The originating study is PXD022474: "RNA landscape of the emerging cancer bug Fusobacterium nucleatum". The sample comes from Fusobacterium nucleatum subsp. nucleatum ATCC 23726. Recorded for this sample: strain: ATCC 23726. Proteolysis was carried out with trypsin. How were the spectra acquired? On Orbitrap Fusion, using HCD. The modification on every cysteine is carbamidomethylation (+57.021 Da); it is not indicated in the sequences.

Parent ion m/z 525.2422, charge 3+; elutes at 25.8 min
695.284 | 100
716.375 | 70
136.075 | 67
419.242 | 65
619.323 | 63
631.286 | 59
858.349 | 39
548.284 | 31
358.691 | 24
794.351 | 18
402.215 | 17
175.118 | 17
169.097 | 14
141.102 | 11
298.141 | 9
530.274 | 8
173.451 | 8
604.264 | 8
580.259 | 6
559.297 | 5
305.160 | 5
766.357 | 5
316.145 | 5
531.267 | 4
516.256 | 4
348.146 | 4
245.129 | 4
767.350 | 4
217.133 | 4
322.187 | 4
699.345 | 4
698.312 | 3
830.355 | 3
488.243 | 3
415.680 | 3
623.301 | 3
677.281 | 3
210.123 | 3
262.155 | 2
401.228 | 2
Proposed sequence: MRYEDYPAEPFR (55%); alternatively M(+15.99)RFEDYPAEPFR (35%)
Different peptides fit this precursor.
Measured neutral mass: 1572.705 Da
Peaks accounted for under the best match: 695.284: b5; 716.375: y6; 136.075: immonium Y; 419.242: y3; 619.323: y5; 858.349: b6; 548.284: y4; 358.691: y6++; 402.215: y3-NH3; 175.118: y1; 169.097: int PA; 141.102: int PA-CO; 298.141: int PAE; 530.274: y4-H2O; 580.259: b4; 305.160: y2-NH3; 348.146: b5++; 245.129: int PF; 217.133: int PF-CO; 322.187: y2; 699.345: y6-NH3; 830.355: a6; 210.123: y3++; 401.228: y3-H2O